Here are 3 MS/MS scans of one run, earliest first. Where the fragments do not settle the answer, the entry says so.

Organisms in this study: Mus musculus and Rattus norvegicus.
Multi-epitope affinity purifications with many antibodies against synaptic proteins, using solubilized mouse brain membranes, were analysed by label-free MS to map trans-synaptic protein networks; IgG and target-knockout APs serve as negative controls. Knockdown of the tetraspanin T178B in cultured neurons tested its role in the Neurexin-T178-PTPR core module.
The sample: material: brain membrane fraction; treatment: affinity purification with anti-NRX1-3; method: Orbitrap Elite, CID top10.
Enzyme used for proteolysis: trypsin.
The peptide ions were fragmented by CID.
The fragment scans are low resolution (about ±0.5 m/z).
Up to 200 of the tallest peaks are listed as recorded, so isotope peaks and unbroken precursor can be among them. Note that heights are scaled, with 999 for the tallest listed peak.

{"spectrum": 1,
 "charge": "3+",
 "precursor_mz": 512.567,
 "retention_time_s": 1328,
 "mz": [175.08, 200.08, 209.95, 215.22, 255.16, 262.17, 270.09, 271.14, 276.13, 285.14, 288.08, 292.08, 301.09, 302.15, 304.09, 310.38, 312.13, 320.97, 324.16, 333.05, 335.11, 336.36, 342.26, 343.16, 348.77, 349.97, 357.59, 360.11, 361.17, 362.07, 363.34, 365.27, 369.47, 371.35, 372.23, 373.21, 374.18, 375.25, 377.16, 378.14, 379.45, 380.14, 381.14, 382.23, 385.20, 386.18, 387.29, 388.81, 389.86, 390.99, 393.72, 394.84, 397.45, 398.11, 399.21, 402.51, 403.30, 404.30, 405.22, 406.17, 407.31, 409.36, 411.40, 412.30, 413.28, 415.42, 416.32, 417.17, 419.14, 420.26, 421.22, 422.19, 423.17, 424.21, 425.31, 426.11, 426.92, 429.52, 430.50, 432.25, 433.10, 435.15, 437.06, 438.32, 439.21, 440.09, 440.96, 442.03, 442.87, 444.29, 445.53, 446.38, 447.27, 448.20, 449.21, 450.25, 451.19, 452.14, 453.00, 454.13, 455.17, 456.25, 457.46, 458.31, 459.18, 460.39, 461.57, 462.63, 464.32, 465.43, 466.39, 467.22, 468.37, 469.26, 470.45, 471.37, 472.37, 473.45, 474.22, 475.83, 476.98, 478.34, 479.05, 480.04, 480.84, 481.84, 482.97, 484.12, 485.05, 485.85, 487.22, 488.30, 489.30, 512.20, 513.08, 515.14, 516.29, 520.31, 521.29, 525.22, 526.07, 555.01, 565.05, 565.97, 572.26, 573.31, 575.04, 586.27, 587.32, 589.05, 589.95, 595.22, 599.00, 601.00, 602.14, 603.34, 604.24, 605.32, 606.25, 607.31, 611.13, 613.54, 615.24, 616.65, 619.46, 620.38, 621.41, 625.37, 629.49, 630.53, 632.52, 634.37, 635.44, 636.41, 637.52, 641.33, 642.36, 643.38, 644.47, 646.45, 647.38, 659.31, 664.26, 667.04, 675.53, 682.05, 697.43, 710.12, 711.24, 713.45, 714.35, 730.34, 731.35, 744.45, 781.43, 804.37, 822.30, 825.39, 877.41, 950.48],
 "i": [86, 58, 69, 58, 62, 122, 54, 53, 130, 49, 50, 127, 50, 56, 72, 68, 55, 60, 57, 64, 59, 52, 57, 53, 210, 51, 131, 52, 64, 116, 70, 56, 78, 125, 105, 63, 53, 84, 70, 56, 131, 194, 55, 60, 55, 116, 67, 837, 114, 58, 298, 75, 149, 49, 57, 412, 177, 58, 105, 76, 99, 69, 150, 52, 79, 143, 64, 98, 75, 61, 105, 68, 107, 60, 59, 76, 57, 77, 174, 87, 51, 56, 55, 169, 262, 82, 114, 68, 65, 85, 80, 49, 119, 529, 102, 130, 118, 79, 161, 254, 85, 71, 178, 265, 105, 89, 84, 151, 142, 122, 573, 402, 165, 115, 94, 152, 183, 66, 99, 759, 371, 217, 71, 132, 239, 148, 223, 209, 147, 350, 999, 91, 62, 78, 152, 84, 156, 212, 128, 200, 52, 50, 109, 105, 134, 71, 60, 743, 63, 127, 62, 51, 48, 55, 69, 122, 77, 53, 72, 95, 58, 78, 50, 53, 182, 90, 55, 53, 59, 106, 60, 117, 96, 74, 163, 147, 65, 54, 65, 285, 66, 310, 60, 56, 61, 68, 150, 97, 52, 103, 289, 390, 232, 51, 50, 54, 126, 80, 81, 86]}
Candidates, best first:
  NRDEGSYQVD(-h2o)QSR (prob. 80%)
  NRDEGSYQVDQS(-h2o)R (prob. 10%)
The site of the modification is ambiguous.
Labelled peaks (best match):
175.08 → y1
262.17 → y2
386.18 → b3
439.21 → y7²⁺
475.83 → b8²⁺
482.97 → y8²⁺
487.22 → y4
488.30 → y4 iso1
515.14 → b4
525.22 → b9²⁺
572.26 → b5
586.27 → y5
587.32 → y5 iso1
659.31 → b6
714.35 → y6
822.30 → b7
877.41 → y7
950.48 → b8

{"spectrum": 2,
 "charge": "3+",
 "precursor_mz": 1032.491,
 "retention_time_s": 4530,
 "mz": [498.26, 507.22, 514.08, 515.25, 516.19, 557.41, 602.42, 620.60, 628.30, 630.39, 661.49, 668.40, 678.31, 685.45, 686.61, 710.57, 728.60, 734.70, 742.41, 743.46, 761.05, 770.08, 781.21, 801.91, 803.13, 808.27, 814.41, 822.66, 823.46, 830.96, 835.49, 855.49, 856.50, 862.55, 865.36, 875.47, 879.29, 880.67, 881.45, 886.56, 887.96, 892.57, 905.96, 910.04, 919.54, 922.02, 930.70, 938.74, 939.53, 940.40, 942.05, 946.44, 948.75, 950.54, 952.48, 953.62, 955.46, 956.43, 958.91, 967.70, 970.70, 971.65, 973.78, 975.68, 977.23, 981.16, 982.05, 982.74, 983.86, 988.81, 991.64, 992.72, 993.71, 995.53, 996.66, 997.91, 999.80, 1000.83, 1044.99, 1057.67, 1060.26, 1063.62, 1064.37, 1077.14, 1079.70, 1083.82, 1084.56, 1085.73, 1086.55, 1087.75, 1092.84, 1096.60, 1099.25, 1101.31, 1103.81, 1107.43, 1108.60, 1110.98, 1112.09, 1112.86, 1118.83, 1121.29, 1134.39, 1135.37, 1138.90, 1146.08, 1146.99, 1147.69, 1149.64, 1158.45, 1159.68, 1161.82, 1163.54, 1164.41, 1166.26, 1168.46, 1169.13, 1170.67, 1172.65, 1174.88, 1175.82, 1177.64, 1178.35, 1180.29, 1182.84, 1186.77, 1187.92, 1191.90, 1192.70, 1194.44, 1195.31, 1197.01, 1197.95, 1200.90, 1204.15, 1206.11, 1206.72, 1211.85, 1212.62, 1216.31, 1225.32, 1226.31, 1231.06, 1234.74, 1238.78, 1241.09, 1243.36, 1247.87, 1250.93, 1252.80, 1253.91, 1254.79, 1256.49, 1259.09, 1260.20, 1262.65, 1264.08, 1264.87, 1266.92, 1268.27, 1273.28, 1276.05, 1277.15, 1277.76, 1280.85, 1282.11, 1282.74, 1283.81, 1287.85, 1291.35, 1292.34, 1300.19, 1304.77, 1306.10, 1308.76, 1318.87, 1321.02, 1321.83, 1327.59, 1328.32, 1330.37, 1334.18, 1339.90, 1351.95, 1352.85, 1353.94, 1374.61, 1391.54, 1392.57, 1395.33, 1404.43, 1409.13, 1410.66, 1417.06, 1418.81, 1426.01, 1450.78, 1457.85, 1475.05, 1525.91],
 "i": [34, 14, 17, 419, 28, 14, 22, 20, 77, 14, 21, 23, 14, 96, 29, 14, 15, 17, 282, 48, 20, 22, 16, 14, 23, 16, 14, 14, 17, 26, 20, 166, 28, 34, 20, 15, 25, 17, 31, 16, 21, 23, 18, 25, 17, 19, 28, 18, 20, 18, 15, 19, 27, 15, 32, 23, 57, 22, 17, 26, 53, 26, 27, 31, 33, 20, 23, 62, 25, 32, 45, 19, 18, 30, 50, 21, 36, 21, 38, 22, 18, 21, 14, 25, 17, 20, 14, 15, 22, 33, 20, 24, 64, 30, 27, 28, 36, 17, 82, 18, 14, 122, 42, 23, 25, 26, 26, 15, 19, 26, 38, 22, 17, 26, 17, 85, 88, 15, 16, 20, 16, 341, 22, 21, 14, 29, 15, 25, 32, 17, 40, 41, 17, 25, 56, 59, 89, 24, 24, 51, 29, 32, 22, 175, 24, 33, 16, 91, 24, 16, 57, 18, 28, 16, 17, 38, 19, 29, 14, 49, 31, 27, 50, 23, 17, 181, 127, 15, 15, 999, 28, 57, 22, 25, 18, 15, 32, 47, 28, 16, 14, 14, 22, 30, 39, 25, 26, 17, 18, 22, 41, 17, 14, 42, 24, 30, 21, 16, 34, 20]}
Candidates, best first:
  (fo)-RTPFTASGESEILDLEGDMYLGGLPENR (prob. 20%)
  RTPFTASGES(fo)EILDLEGDMYLGGLPENR (prob. 5%)
  RTPFTAS(fo)GESEILDLEGDMYLGGLPENR (prob. 5%)
The site of the modification is ambiguous.
Labelled peaks (best match):
515.25 → y4
516.19 → y4 iso1
628.30 → y5
685.45 → y6
686.61 → y6 iso1
742.41 → y7
743.46 → y7 iso1
855.49 → y8
856.50 → y8 iso1
1112.09 → b20-H2O²⁺
1121.29 → b20²⁺
1168.46 → b21-H2O²⁺
1177.64 → b21²⁺
1234.74 → b23²⁺
1282.11 → b24-H2O²⁺
1291.35 → b24²⁺
1450.78 → y13

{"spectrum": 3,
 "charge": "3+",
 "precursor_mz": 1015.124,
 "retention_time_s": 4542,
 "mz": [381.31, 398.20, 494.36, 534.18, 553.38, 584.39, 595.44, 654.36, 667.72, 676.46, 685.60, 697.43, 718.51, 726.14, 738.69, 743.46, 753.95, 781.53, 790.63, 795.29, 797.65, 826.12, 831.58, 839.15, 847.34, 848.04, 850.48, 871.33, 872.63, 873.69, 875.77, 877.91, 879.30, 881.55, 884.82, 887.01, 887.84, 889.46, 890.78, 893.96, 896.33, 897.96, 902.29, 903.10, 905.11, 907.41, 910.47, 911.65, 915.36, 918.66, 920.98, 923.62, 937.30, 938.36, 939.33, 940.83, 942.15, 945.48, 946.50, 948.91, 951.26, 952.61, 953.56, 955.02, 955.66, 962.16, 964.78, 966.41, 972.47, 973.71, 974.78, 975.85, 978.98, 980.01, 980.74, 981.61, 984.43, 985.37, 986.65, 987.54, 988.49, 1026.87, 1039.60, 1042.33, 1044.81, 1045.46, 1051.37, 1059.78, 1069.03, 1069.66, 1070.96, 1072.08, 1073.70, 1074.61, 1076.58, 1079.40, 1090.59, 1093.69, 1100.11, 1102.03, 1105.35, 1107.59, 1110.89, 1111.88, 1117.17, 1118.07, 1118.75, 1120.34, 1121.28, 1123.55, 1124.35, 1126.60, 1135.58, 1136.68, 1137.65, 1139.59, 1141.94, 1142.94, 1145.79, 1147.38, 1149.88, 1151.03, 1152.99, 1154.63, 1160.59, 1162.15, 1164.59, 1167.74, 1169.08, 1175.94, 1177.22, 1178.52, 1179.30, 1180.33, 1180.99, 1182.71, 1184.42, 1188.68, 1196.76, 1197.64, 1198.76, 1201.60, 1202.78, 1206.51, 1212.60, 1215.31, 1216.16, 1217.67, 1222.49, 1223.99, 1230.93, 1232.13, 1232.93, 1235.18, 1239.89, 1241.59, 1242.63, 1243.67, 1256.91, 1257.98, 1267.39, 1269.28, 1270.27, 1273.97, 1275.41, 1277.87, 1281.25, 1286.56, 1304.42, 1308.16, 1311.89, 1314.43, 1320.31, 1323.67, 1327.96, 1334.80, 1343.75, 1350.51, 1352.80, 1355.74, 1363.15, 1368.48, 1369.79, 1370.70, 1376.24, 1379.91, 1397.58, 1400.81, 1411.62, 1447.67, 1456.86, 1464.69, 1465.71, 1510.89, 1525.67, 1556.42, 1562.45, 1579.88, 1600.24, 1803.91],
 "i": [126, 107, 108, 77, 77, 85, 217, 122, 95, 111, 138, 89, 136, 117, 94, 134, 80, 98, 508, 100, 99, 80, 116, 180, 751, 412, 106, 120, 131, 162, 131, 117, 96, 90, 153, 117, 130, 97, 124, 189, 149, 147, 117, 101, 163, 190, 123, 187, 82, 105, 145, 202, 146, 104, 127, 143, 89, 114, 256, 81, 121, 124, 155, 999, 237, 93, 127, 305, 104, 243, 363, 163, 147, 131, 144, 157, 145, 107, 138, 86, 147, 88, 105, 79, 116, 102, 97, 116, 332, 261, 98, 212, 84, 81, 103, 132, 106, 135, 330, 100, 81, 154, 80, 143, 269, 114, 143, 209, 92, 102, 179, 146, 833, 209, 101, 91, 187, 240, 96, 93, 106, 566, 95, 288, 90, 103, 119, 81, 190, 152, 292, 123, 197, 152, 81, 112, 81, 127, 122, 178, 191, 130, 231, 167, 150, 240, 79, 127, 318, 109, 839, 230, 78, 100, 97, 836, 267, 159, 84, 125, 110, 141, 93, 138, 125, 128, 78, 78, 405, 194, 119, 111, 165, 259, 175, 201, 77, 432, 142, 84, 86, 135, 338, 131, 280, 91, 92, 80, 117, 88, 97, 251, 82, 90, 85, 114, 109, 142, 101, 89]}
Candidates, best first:
  GSEYFC(cam)YDLSQNPIQSSS(fo)DEITLSFK (prob. 30%)
  GSEYFC(cam)YDLSQNPIQSS(fo)SDEITLSFK (prob. 20%)
  GSEYFC(cam)YDLSQNPIQS(fo)SSDEITLSFK (prob. 15%)
  GSEYFC(cam)YDLSQNPIQSSSDEIT(fo)LSFK (prob. 10%)
The site of the modification is ambiguous.
Labelled peaks (best match):
381.31 → y3
494.36 → y4
534.18 → y9²⁺
584.39 → b5
595.44 → y5
781.53 → b13²⁺ or y14-H2O²⁺
790.63 → y14²⁺
847.34 → y15²⁺
907.41 → b7
911.65 → y16²⁺
945.48 → b16²⁺
952.61 → y8
955.02 → y17²⁺
1069.03 → y19²⁺
1135.58 → b9
1136.68 → b9 iso1
1151.03 → y20²⁺
1154.63 → y10
1222.49 → b10
1230.93 → y21²⁺
1241.59 → y11
1242.63 → y11 iso1
1304.42 → y22²⁺
1350.51 → b11
1369.79 → y12
1370.70 → y12 iso1
1464.69 → b12
1465.71 → b12 iso1
1579.88 → y14